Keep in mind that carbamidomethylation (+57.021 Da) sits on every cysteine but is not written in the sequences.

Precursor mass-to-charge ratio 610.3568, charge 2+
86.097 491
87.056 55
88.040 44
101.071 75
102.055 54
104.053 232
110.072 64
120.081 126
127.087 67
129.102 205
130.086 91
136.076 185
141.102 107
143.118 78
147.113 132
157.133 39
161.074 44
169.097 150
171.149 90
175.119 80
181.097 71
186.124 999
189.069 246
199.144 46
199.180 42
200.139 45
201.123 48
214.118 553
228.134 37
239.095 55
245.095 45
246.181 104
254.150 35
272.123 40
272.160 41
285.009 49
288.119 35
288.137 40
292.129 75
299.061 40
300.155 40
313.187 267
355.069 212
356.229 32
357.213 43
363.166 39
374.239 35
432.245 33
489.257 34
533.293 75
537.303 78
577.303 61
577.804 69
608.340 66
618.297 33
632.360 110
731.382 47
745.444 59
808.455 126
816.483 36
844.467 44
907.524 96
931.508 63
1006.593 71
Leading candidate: NVVVSLAYQVK
Estimated confidence: 0.99
Modified residues: none; Formula: C56H94N14O16; Error: +1.5 ppm; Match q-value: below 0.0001; Organism: Aliivibrio salmonicida; Residues the ladder does not order: N1-V2, S5-L6
Peak labels:
86.097 491 imm L/I
87.056 55 a1+
88.040 44 ?
101.071 75 imm Q
102.055 54 ?
104.053 232 ?
110.072 64 ?
120.081 126 ?
127.087 67 ?
129.102 205 y1-H2O+
130.086 91 y1-NH3+
136.076 185 imm Y
141.102 107 ?
143.118 78 ?
147.113 132 y1+
157.133 39 ?
161.074 44 ?
169.097 150 ?
171.149 90 internal VV-CO
175.119 80 ?
181.097 71 ?
186.124 999 a2+
189.069 246 ?
199.144 46 internal VV
199.180 42 ?
200.139 45 internal QV-CO
201.123 48 internal SL
214.118 553 b2+
228.134 37 internal QV
239.095 55 ?
245.095 45 ?
246.181 104 y2+
254.150 35 internal SLA-H2O
272.123 40 ?
272.160 41 internal SLA
285.009 49 ?
288.119 35 ?
288.137 40 ?
292.129 75 internal YQ
299.061 40 ?
300.155 40 ?
313.187 267 b3+
355.069 212 ?
356.229 32 y3-H2O+
357.213 43 y3-NH3+
363.166 39 internal AYQ
374.239 35 y3+
432.245 33 ?
489.257 34 ?
533.293 75 ?
537.303 78 y4+
577.303 61 ?
577.804 69 ?
608.340 66 y5+
618.297 33 ?
632.360 110 ?
731.382 47 ?
745.444 59 ?
808.455 126 y7+
816.483 36 ?
844.467 44 ?
907.524 96 y8+
931.508 63 ?
1006.593 71 y9+
Probable co-eluting peptide: MGVDAIVTGEVK (2+), giving 189.07 b2+; 288.14 b3+; 432.25 y4+; 533.29 y5+; 632.36 y6+; 745.44 y7+; 816.48 y8+; 931.51 y9+

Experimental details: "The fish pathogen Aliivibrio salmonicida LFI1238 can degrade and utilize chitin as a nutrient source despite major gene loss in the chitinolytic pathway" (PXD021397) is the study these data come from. Source organism: Aliivibrio salmonicida LFI1238. Recorded for this sample: strain: LFI1238; medium: minimal medium with 1% beta-chitin as sole carbon source; time: mid-exponential phase. Enzyme: trypsin. How were the spectra acquired? On Q Exactive, using HCD.